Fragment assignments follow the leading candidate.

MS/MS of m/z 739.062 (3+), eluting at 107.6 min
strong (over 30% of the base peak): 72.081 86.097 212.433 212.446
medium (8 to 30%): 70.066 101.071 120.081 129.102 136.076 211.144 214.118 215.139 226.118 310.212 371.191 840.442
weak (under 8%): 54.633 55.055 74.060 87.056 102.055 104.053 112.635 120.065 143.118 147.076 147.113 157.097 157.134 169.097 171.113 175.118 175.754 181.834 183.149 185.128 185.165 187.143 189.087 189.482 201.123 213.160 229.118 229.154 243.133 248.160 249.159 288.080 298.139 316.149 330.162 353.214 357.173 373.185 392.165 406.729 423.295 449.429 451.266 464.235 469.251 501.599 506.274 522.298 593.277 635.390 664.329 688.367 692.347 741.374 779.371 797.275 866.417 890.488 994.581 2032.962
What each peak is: 147.113 y1 | 74.060 y1 2+ | 464.235 y4 | 593.277 y5 | 692.347 y6 | 779.371 y7 | 866.417 y8 | 688.367 y13 2+ | 243.133 b2 | 371.191 b3 | 741.374 b6 | 840.442 b7 | 129.102 y1-H2O | 215.139 a2 | 183.149 PL-CO internal | 185.165 LV-CO internal | 189.087 ST internal | 201.123 LS internal | 211.144 PL internal | 213.160 LV internal | 229.118 EV internal | 298.139 SVE-H2O internal | 310.212 VPL internal | 316.149 SVE internal | 357.173 QEV internal | 423.295 PLVL internal | 70.066 imm(P) | 72.081 imm(V) | 86.097 imm(L/I) | 101.071 imm(Q) | 102.055 imm(E)
Possible peptides:
1. IEQIQEVPLVLSSSVESTEK (near certain)
PTMs: none; Formula: C96H163N23O36; Cleavages seen: 10 of 19; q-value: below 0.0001; Protein: Large subunit ribosomal protein L4e (CNAG_04762, J9W0B1); Protein positions: 142-161; Protein's organism: Cryptococcus neoformans; Neutral mass: 2214.164 Da; Order not fixed by the main ion series: I1-E2, I4-E6, P8-S12, S17-E19

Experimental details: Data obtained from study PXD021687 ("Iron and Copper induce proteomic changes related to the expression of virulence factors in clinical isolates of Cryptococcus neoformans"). Organism of origin: Cryptococcus neoformans VNI. Conditions of this sample: strain: clinical isolate 2807 (VNI); material: cytoplasmic protein extract of yeast cells; medium: minimal medium. Enzymatic digestion was performed using trypsin. The instrument was Q Exactive HF.